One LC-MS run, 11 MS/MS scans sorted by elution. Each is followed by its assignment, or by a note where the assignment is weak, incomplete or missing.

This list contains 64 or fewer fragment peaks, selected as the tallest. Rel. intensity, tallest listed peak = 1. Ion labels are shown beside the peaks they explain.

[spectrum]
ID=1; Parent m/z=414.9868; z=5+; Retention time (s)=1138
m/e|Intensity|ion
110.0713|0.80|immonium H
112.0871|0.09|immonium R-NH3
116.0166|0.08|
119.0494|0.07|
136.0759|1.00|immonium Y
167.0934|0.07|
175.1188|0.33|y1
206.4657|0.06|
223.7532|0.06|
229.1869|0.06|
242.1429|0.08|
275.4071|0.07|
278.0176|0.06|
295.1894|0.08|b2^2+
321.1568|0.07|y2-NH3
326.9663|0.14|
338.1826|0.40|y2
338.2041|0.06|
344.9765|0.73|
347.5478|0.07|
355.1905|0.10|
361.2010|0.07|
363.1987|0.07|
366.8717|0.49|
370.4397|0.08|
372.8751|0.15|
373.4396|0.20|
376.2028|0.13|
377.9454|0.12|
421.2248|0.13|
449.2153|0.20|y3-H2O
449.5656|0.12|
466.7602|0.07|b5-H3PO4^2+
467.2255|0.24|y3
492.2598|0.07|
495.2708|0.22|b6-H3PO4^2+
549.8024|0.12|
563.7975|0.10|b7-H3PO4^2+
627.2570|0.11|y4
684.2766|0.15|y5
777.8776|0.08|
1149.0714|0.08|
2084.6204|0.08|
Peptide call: [+304.2071]-QRHS[+79.9663]HGHYGC[+57.0215]EYR
Confidence: 99%
Monoisotopic mass: 2069.8964 Da; Intensity explained: 51%; Protein: BCLAF1 and THRAP3 family member 3 (BCLAF3, A2AJT9); Measured neutral mass: 2069.898 Da

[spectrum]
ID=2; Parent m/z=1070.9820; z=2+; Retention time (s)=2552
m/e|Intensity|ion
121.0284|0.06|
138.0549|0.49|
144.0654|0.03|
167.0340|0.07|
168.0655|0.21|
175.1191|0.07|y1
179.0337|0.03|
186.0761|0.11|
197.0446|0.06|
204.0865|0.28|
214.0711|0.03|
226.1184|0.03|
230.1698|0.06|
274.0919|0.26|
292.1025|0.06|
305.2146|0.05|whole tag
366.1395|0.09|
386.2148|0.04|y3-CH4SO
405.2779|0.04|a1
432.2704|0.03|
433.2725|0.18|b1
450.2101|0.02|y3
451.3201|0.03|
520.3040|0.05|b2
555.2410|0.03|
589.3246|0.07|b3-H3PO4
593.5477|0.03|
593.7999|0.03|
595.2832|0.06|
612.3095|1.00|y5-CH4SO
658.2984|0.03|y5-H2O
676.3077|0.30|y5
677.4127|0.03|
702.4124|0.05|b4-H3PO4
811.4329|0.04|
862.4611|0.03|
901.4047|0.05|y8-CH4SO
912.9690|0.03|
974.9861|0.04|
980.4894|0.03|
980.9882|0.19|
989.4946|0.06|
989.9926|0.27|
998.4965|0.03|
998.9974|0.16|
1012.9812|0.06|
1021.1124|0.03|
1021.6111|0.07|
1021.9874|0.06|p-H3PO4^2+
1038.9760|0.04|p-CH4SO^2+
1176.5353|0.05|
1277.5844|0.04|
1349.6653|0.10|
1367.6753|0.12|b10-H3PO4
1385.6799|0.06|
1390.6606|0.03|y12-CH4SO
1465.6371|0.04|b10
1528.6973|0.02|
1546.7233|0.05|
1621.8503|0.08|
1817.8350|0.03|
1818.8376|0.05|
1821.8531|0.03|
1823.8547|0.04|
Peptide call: [+304.2071]-QSS[+79.9663]LTFQSSDPEQM[+15.9949]R
Confidence: 70%
Other candidates: [+304.2071]-QSSLT[+79.9663]FQSSDPEQM[+15.9949]R, probability 15%; [+304.2071]-QSSLTFQSS[+79.9663]DPEQM[+15.9949]R, probability 10%; [+304.2071]-QSSLTFQS[+79.9663]SDPEQM[+15.9949]R, probability 5%
The site of the modification is ambiguous.
Protein: Cordon-bleu protein-like 1 (COBLL1, Q53SF7); Measured neutral mass: 2139.949 Da

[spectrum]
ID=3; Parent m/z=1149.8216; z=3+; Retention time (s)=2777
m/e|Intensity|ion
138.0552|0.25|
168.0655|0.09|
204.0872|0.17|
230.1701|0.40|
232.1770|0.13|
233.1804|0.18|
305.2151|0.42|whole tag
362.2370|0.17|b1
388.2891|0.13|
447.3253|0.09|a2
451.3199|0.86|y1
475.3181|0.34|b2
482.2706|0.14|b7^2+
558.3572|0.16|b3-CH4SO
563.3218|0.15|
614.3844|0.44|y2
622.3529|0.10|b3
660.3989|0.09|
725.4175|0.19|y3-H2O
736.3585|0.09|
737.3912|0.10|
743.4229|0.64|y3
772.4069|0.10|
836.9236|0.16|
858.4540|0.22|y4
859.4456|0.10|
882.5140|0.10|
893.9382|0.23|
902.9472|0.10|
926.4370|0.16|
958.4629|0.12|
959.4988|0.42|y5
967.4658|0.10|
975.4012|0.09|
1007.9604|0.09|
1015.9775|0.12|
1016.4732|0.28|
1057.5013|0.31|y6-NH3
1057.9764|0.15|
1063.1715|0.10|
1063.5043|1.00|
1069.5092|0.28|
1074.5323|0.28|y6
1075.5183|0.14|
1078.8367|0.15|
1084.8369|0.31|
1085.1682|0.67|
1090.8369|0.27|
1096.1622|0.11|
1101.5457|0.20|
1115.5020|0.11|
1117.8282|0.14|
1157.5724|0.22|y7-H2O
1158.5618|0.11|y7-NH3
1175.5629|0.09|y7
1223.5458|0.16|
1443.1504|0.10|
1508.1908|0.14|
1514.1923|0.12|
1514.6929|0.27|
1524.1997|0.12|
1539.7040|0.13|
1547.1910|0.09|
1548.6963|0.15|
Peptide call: [+304.2071]-GLM[+15.9949]AGGRPEGQY[+79.9663]S[+79.9663]EDEDTDTDEYK[+304.2071]
Confidence: 50%
Other candidates: [+304.2071]-GLM[+15.9949]AGGRPEGQYS[+79.9663]EDEDT[+79.9663]DTDEYK[+304.2071], probability 20%; [+304.2071]-GLM[+15.9949]AGGRPEGQY[+79.9663]SEDEDT[+79.9663]DTDEYK[+304.2071], probability 15%
The site of the modification is ambiguous.
Protein: Chaperone Ric-8A (RIC8A, Q9NPQ8); Measured neutral mass: 3446.443 Da

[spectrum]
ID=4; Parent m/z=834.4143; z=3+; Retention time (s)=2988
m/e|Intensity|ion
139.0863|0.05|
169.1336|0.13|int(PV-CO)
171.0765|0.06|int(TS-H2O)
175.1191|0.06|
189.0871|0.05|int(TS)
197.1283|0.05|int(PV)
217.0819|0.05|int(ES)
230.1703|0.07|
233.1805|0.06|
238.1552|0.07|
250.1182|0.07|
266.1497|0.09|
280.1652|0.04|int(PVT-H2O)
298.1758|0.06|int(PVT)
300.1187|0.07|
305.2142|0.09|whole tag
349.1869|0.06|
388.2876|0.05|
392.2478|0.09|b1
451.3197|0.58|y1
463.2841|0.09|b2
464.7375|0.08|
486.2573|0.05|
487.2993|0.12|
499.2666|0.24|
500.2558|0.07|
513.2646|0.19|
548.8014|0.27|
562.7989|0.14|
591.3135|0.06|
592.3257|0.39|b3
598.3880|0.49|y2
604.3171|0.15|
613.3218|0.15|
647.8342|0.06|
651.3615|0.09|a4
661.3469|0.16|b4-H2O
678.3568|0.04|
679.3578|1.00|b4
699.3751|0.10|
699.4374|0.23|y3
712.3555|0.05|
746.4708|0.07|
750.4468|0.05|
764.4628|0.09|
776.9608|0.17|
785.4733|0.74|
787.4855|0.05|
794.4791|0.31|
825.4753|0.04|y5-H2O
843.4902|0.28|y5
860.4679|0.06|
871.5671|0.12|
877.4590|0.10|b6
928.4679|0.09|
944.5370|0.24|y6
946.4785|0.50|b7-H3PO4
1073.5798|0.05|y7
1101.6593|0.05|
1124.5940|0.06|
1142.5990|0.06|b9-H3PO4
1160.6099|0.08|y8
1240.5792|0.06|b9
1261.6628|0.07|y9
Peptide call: [+304.2071]-SAESPTS[+79.9663]PVTSETGSTFK[+304.2071]
Confidence: 98%
Monoisotopic mass: 2500.2231 Da; Intensity explained: 55%; Protein: A-kinase anchor protein 12 (AKAP12, Q02952); Measured neutral mass: 2500.221 Da

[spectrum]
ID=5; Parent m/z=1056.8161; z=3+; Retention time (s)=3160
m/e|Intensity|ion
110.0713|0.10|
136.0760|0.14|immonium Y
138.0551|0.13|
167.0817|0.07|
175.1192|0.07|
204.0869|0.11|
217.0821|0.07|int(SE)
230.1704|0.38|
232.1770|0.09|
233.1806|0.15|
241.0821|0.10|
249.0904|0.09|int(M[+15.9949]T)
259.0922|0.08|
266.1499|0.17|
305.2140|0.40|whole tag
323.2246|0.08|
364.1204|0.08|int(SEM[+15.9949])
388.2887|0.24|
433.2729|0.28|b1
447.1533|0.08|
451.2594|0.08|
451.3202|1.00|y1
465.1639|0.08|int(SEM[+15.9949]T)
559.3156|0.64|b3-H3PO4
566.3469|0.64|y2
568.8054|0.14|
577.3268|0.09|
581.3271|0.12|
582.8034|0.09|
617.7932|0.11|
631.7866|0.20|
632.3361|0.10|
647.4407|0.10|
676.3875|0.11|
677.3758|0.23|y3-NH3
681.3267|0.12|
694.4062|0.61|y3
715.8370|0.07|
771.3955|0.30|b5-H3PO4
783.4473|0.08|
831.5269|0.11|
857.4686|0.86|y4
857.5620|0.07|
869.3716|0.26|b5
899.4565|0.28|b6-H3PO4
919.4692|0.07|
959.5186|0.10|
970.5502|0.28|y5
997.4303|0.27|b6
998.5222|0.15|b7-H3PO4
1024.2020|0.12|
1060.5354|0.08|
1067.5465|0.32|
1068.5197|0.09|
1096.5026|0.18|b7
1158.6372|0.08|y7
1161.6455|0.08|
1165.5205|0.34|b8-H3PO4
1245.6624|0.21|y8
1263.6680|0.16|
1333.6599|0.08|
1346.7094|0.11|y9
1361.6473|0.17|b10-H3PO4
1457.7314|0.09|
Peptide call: [+304.2071]-QGS[+79.9663]PDQVS[+79.9663]PVSEM[+15.9949]TSTSLYQDK[+304.2071]
Confidence: 99%
Monoisotopic mass: 3167.4268 Da; Intensity explained: 63%; Protein: Microtubule-associated protein 1B (MAP1B, P46821); Measured neutral mass: 3167.426 Da

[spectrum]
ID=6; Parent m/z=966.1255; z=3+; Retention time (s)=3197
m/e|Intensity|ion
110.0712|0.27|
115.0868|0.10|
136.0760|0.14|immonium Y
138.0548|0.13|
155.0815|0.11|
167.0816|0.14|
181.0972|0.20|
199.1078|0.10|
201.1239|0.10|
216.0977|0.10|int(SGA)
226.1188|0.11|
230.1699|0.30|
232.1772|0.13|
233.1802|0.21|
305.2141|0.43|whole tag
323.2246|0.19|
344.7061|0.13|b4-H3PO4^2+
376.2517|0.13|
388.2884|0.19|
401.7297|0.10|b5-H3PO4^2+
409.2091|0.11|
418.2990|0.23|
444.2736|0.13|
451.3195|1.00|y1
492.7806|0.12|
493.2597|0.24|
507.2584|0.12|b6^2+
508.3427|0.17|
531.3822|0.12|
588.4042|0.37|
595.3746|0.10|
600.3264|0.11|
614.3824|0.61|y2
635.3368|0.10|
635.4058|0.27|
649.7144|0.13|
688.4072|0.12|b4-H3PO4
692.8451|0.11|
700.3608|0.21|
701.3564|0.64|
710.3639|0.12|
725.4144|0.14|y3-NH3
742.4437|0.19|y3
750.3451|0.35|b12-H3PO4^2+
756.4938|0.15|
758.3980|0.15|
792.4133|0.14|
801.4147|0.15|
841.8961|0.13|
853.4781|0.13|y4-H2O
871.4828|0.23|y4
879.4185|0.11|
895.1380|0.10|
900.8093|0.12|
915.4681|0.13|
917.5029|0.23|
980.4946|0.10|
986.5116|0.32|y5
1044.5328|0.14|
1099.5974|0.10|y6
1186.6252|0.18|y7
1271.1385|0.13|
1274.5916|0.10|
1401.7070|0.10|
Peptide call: [+304.2071]-RTGS[+79.9663]NISGASS[+79.9663]DISLDEQYK[+304.2071]
Confidence: 35%
Other candidates: [+304.2071]-RTGS[+79.9663]NIS[+79.9663]GASSDISLDEQYK[+304.2071], probability 25%; [+304.2071]-RTGS[+79.9663]NISGAS[+79.9663]SDISLDEQYK[+304.2071], probability 25%; [+304.2071]-RT[+79.9663]GSNISGASS[+79.9663]DISLDEQYK[+304.2071], probability 5%
The site of the modification is ambiguous.
Protein: Oxysterol-binding protein 1 (OSBP, P22059); Measured neutral mass: 2895.355 Da

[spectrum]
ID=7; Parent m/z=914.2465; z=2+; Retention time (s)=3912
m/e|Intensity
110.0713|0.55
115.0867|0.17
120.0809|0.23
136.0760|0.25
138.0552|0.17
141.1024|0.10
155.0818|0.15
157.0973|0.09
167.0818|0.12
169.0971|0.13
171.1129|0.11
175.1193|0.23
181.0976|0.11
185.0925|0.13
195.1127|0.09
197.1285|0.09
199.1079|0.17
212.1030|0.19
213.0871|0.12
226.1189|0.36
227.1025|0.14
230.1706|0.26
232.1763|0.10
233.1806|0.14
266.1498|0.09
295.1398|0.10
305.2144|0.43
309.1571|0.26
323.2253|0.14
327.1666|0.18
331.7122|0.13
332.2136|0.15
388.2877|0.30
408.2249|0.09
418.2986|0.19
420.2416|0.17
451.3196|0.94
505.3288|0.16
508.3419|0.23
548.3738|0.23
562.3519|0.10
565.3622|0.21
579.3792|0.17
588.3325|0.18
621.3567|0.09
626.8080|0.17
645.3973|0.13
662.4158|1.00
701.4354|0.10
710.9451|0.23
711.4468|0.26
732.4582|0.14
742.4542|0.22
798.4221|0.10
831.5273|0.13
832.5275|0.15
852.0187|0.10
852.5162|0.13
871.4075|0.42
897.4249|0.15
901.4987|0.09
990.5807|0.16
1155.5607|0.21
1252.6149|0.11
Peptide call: not identified
Measured neutral mass: 1826.478 Da

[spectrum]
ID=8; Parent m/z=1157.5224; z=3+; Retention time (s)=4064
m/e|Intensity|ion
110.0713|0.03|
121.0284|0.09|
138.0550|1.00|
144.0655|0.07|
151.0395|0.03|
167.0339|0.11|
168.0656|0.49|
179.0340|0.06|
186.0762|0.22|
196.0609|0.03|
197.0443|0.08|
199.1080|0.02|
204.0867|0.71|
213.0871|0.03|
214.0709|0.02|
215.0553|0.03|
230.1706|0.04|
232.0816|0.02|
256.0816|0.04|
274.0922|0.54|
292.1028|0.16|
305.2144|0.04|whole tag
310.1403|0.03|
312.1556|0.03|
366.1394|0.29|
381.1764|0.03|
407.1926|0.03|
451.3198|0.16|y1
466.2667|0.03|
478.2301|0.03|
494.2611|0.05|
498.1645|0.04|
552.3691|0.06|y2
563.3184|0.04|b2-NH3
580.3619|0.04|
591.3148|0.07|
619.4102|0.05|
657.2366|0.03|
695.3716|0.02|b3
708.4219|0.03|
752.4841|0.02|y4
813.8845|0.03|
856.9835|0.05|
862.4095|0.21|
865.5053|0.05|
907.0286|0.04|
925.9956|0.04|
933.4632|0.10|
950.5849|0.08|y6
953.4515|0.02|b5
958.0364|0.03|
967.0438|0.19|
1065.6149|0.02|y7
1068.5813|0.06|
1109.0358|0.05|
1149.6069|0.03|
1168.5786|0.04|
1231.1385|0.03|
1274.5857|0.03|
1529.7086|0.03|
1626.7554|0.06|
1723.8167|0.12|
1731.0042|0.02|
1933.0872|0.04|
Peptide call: [+304.2071]-QFDEES[+79.9663]LES[+79.9663]FSSM[+15.9949]PDPVDPTTVTK[+304.2071]
Confidence: 30%
Other candidates: [+304.2071]-QFDEES[+79.9663]LESFSS[+79.9663]M[+15.9949]PDPVDPTTVTK[+304.2071], probability 25%; [+304.2071]-QFDEES[+79.9663]LESFS[+79.9663]SM[+15.9949]PDPVDPTTVTK[+304.2071], probability 20%; [+304.2071]-QFDEESLES[+79.9663]FSS[+79.9663]M[+15.9949]PDPVDPTTVTK[+304.2071], probability 5%
The site of the modification is ambiguous.
Measured neutral mass: 3469.545 Da

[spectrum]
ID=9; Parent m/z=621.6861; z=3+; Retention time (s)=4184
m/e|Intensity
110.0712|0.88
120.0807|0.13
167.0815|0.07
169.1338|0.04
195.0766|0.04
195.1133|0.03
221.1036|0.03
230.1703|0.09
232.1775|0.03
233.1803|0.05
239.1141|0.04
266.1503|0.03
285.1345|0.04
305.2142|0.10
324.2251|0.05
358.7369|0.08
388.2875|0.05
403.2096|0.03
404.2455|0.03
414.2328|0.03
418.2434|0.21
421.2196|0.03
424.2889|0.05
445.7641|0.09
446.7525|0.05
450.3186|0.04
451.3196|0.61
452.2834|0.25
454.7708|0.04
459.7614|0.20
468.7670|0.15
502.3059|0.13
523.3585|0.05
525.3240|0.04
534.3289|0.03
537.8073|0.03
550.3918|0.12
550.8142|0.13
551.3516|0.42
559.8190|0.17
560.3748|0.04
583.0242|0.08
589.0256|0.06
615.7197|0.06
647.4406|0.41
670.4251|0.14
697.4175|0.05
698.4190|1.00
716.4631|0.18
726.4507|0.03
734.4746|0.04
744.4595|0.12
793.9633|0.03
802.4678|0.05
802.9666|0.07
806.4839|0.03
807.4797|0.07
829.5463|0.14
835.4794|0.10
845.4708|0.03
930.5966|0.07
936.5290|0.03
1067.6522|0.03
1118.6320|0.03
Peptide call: no reliable match
Measured neutral mass: 1862.036 Da

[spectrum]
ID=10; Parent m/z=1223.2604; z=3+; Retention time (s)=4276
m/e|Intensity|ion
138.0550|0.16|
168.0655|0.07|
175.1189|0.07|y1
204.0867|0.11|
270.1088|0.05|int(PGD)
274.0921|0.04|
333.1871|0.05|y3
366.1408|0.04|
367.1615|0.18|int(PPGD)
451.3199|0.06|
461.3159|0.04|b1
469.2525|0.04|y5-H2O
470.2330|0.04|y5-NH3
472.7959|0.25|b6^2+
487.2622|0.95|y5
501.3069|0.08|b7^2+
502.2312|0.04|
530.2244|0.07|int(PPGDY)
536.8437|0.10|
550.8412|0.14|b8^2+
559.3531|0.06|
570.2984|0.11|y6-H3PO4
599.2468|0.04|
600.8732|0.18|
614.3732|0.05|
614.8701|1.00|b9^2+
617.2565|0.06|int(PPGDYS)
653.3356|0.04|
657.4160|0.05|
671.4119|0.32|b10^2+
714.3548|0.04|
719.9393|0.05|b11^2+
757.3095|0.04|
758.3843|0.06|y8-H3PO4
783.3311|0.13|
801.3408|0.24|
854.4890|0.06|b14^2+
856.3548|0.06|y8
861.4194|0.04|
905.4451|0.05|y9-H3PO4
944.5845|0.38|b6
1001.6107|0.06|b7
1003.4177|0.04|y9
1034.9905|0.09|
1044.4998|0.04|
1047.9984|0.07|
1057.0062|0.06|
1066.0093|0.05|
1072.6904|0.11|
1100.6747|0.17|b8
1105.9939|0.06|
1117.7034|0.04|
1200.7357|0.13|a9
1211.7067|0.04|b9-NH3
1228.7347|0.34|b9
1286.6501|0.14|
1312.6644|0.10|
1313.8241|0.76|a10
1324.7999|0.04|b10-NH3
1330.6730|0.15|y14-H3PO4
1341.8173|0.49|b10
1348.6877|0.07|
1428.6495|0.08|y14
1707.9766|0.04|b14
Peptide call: [+304.2071]-RVVLGDGVQLPPGDYSTT[+79.9663]PGGTLFSTT[+79.9663]PGGTR
Confidence: 50%
Other candidates: [+304.2071]-RVVLGDGVQLPPGDYS[+79.9663]TTPGGTLFSTT[+79.9663]PGGTR, probability 20%; [+304.2071]-RVVLGDGVQLPPGDYST[+79.9663]TPGGTLFSTT[+79.9663]PGGTR, probability 10%; [+304.2071]-RVVLGDGVQLPPGDY[+79.9663]STTPGGTLFSTT[+79.9663]PGGTR, probability 5%
The site of the modification is ambiguous.
Protein: Eukaryotic translation initiation factor 4E-binding protein 1 (EIF4EBP1, Q13541); Measured neutral mass: 3666.759 Da

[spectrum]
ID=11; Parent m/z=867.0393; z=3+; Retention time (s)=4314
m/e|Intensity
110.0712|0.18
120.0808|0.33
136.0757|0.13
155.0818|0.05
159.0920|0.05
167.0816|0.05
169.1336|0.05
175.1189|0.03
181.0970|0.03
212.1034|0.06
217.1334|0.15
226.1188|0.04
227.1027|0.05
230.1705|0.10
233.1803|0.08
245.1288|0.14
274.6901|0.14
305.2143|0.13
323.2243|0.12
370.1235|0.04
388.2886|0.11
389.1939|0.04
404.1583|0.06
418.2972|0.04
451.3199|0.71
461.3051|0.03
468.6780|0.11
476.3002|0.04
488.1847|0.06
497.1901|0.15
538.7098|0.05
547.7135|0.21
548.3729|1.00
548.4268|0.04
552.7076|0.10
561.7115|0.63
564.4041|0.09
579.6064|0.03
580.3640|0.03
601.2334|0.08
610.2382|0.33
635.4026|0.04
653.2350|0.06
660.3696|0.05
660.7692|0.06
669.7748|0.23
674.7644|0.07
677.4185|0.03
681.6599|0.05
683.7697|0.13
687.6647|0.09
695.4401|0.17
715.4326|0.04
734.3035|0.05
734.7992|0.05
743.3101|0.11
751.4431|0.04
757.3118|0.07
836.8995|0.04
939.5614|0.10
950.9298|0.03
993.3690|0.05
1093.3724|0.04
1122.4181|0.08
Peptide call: not identified
Measured neutral mass: 2598.096 Da

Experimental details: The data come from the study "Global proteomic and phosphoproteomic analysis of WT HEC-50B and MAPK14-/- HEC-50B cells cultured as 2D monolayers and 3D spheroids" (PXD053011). This sample is of Homo sapiens origin. The sample: strain: HEC-50B; material: cells; time: 12 days culture; extract: phosphopeptides (Fe-NTA enrichment); mixed conditions: wild type and MAPK14 knockout, 2D monolayer and 3D spheroid; fraction: 1. The enzyme used for digestion was trypsin. How were the spectra acquired? On Orbitrap Exploris 480, using HCD.